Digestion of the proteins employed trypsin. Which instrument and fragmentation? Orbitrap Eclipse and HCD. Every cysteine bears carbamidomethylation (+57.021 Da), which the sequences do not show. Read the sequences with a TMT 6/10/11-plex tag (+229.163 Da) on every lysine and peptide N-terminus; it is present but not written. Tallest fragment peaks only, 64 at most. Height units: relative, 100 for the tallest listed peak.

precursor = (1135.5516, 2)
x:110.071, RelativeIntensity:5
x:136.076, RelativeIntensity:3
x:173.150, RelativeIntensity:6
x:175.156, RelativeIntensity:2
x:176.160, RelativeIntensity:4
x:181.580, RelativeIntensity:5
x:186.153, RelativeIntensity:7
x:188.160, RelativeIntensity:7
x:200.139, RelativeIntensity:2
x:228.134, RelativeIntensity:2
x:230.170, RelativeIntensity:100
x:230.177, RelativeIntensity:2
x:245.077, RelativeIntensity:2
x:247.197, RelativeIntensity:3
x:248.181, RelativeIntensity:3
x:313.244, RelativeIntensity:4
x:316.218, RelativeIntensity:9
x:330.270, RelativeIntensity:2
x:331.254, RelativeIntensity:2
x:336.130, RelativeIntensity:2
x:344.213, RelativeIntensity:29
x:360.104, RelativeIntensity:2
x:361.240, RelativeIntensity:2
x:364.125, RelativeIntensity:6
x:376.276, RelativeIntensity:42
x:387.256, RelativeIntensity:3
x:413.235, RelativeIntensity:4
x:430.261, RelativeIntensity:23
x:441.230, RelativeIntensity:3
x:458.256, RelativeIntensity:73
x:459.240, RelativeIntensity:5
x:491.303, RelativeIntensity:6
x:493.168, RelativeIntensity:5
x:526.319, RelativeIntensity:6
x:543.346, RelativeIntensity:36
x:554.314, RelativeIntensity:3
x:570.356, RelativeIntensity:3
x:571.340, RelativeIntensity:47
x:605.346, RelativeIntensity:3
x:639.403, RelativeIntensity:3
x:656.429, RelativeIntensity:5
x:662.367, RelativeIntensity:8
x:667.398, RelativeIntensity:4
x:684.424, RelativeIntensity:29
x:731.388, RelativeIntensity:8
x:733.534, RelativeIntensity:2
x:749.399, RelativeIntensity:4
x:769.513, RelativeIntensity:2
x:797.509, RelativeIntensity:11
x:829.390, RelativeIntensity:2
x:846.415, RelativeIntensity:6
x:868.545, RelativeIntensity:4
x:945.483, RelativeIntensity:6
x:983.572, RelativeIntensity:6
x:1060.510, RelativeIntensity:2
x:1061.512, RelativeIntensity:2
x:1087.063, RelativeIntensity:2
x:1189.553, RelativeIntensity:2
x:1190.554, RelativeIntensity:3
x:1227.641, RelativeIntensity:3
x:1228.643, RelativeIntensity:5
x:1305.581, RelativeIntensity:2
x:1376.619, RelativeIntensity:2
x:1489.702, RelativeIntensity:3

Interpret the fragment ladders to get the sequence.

The precursor at m/z 1135.5516, charge 2+, has a neutral mass of 2269.089 Da.

Series: y; read from: C-terminus; start: water plus a proton (19.018):
y1 376.276: +357.258 = K(+229.16)
y2 491.303: +115.027 = D
y3 605.346: +114.043 = N
y4 662.367: +57.021 = G
Subtracting the last y ion from MH+: 1607.73 = an unread stretch

b series from the N-terminal end, starting value H+ (1.007):
b1 344.213: +343.206 = N with the terminal +229.16
b2 458.256: +114.043 = N
b3 571.340: +113.084 = L/I
b4 684.424: +113.084 = L/I
b5 797.509: +113.085 = L/I
b6 868.545: +71.036 = A
b7 983.572: +115.027 = D
b9 1227.641: +244.069 = possibly D + E, or M(+15.99) + P (order not shown)

Across the two ladders, b 1227.641 to the complement of y 662.367: 381.10 = an unread stretch

What the steps support is NNLLLAD[gap 244.069][gap 381.10]GNDK; they leave the rest open. I and L are not distinguished.

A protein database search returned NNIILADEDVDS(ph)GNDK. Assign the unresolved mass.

ED weighs 244.070, for the gap of 244.069.
VDS(ph) weighs 381.094, for the gap of 381.10.
Calculated mass 2269.088 Da; observed 2269.089 Da.

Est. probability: 0.99
Peak assignments:
200.14: int(NI-CO)
228.13: int(NI)
230.17: intact tag
245.08: int(DE)
316.22: a_1
344.21: b_1
360.10: int(DED)
376.28: y_1
430.26: a_2
441.23: b_2-NH3
458.26: b_2
491.30: y_2
543.35: a_3
554.31: b_3-NH3
571.34: b_3
605.35: y_3
656.43: a_4
662.37: y_4
667.40: b_4-NH3
684.42: b_4
731.39: y_5-H3PO4
769.51: a_5
797.51: b_5
846.42: y_6-H3PO4
868.55: b_6
945.48: y_7-H3PO4
983.57: b_7
1060.51: y_8-H3PO4
1061.51: y_8-H3PO4 13C
1189.55: y_9-H3PO4
1227.64: b_9
1228.64: b_9 13C